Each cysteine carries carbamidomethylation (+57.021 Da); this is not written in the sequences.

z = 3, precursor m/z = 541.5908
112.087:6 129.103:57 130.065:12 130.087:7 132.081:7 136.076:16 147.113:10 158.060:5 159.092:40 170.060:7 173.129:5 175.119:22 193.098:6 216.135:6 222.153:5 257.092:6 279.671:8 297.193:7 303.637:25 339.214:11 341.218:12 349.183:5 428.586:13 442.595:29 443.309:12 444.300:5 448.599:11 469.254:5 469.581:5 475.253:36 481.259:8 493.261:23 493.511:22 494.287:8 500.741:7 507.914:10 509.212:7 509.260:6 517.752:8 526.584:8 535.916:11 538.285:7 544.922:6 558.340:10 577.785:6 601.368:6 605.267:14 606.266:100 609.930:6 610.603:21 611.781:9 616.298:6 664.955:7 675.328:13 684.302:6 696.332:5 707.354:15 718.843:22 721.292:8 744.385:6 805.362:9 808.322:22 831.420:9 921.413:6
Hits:
  WSKGDKLSDPCSSR (confidence 0.99)
Mods: only the fixed ones
Error: -0.8 ppm
Explained intensity: 36%
Protein: NK-tumor recognition protein (NKTR, P30414)
Residues: 383-396
Taxon: Homo sapiens
Order not shown by the fragments: K3-K6
Peaks accounted for:
  175.119 y1
  349.183 y3
  509.212 y4
  606.266 y5
  303.637 y5 2+
  721.292 y6
  808.322 y7
  921.413 y8
  675.328 y12 2+
  718.843 y13 2+
  193.098 b3-NH3 2+
  500.741 b9-NH3 2+
  535.916 parent-NH3 3+
  112.087 imm R-NH3
  159.092 imm W

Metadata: Source organism: Homo sapiens. Digestion protease: trypsin. Precursors were fragmented using HCD.